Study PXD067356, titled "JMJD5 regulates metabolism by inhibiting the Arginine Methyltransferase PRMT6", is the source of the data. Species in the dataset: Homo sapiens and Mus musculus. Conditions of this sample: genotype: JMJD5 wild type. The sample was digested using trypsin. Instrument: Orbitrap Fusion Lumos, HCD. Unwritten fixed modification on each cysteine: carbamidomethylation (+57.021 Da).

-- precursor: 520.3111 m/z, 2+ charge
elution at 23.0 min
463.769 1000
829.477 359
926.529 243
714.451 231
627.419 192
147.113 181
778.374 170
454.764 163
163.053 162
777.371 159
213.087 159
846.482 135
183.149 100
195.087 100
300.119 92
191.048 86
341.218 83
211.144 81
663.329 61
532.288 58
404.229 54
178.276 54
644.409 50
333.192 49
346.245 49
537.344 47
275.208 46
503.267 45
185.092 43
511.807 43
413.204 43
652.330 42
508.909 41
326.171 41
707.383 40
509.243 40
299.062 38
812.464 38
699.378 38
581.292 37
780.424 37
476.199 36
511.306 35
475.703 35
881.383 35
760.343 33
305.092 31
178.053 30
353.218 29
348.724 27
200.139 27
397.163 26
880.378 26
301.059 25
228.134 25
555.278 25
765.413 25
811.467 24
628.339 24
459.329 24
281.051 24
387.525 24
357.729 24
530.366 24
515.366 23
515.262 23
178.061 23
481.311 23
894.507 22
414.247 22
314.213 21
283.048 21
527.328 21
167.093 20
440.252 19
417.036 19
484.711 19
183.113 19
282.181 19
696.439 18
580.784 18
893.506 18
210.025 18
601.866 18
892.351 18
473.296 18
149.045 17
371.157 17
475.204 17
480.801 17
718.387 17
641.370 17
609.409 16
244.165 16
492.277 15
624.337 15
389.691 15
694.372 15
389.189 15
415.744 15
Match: LPDSPALAKK
Chance of being right: 99%
Mass error: +0.3 ppm
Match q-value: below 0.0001
Neutral mass: 1038.608 Da
Stretches of unproven order: none
Marked peaks: {"y_1": 147.113, "a_2": 183.149, "int. SP": 185.092, "int. AK": 200.139, "b_2": 211.144, "int. PD": 213.087, "y_2": 275.208, "int. PAL": 282.181, "int. PDS": 300.119, "y_6(2+)": 314.213, "b_3": 326.171, "y_3": 346.245, "y_7-H2O(2+)": 348.724, "int. PALA": 353.218, "y_7(2+)": 357.729, "int. DSPA": 371.157, "b_4": 413.204, "y_9-H2O(2+)": 454.764, "y_4": 459.329, "y_9(2+)": 463.769, "int. PALAK": 481.311, "parent-H2O(2+)": 511.306, "parent-H2O(2+)+i": 511.807, "y_5": 530.366, "b_6": 581.292, "y_6": 627.419, "b_7": 694.372, "y_7-H2O": 696.439, "y_7": 714.451, "b_8": 765.413, "y_8-H2O": 811.467, "y_8": 829.477, "b_9": 893.506, "y_9": 926.529}